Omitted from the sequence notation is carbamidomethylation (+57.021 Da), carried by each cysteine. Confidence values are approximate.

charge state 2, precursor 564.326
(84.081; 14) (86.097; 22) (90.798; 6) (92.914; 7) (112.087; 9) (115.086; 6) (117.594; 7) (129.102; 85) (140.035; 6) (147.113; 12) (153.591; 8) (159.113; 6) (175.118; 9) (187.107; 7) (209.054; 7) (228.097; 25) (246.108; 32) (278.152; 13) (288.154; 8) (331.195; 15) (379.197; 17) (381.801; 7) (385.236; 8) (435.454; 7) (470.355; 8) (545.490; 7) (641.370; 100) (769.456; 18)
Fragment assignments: 84.081 immonium K-NH3 | 86.097 immonium L/I | 112.087 immonium R-NH3 | 175.118 y1 | 228.097 b3-H2O | 246.108 b3 | 385.236 y8 2+ | 641.370 y7 | 769.456 y8
Peptide matches:
#1 TSGLKPAGLGAR | strong
Modifications: none | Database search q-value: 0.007 | Source protein: Aminomethyltransferase (gcvT, A0A0K2G6S5) | Position in protein: 217-228 | Taxon: Nitrospira moscoviensis | Neutral mass: 1126.637 Da | Order not shown by the fragments: T1-G3, P6-A11

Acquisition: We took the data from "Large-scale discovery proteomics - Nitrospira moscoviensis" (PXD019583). The origin of the sample is Nitrospira moscoviensis. Peptides were generated by digestion with trypsin. Spectra were acquired on Q Exactive.